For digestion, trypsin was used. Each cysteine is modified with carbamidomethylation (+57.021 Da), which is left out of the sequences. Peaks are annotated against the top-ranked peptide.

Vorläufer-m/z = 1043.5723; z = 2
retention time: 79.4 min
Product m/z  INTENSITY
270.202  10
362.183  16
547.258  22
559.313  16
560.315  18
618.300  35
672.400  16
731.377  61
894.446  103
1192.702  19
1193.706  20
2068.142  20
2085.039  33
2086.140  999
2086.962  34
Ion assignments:
- 559.313: y5
- 672.400: y6
- 1192.702: y11
- 362.183: b3
- 547.258: b5
- 618.300: b6
- 731.377: b7
- 894.446: b8
- 2086.140: precursor
- 1193.706: y11 iso1
Ranking:
1. [Gln->pyro-Glu]-QLHGQAIYPPINVLPSLSR | 90%
Formula: C96H152N26O26; Calculated monoisotopic mass: 2085.1371 Da; Matched intensity: 92%; Bond coverage: 7 of 18; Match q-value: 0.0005; Neutral mass: 2085.130 Da; Stretches of unproven order: Q1-H3, G4-Q5, P9-V13, P15-R19